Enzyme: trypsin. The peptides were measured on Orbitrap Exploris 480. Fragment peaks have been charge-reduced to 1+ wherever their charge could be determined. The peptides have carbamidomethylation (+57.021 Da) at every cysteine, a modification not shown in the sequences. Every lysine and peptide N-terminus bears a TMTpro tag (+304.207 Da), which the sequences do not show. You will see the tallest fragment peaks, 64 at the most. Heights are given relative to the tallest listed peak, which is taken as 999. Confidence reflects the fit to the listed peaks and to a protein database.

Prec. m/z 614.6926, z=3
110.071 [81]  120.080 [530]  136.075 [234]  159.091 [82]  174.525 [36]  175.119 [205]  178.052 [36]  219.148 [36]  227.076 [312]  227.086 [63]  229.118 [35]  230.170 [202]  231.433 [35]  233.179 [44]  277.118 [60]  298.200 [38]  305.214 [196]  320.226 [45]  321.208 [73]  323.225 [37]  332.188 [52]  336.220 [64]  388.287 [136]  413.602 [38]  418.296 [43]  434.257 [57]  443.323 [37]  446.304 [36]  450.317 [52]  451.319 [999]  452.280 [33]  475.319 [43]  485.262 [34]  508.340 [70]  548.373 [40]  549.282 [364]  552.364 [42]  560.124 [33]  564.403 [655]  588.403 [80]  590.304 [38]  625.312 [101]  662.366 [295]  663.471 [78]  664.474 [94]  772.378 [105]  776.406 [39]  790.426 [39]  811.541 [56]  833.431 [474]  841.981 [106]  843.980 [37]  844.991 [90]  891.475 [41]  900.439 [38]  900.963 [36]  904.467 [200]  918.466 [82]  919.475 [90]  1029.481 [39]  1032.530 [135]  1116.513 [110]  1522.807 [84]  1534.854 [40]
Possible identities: {"EDINGAQFVIK": "99%"}
Molecular formula: C71[13C]14H138N16[15N]4O24
Error: +0.9 ppm
Explained intensity: 52%
Bonds covered: 10 of 10
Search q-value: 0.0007
Neutral mass: 1841.056 Da
Peak labels:
110.071 [81] [unassigned]  120.080 [530] [immonium F]  136.075 [234] [unassigned]  159.091 [82] [unassigned]  174.525 [36] [unassigned]  175.119 [205] [unassigned]  178.052 [36] [unassigned]  219.148 [36] [unassigned]  227.076 [312] [unassigned]  227.086 [63] [unassigned]  229.118 [35] [internal DI]  230.170 [202] [unassigned]  231.433 [35] [unassigned]  233.179 [44] [unassigned]  277.118 [60] [unassigned]  298.200 [38] [unassigned]  305.214 [196] [intact tag]  320.226 [45] [unassigned]  321.208 [73] [unassigned]  323.225 [37] [unassigned]  332.188 [52] [unassigned]  336.220 [64] [unassigned]  388.287 [136] [unassigned]  413.602 [38] [unassigned]  418.296 [43] [unassigned]  434.257 [57] [b1]  443.323 [37] [unassigned]  446.304 [36] [unassigned]  450.317 [52] [unassigned]  451.319 [999] [y1]  452.280 [33] [unassigned]  475.319 [43] [unassigned]  485.262 [34] [unassigned]  508.340 [70] [unassigned]  548.373 [40] [unassigned]  549.282 [364] [b2]  552.364 [42] [unassigned]  560.124 [33] [unassigned]  564.403 [655] [y2]  588.403 [80] [unassigned]  590.304 [38] [unassigned]  625.312 [101] [unassigned]  662.366 [295] [b3]  663.471 [78] [y3]  664.474 [94] [unassigned]  772.378 [105] [unassigned]  776.406 [39] [b4]  790.426 [39] [unassigned]  811.541 [56] [unassigned]  833.431 [474] [b5]  841.981 [106] [unassigned]  843.980 [37] [unassigned]  844.991 [90] [unassigned]  891.475 [41] [unassigned]  900.439 [38] [unassigned]  900.963 [36] [unassigned]  904.467 [200] [b6]  918.466 [82] [unassigned]  919.475 [90] [unassigned]  1029.481 [39] [unassigned]  1032.530 [135] [b7]  1116.513 [110] [unassigned]  1522.807 [84] [unassigned]  1534.854 [40] [unassigned]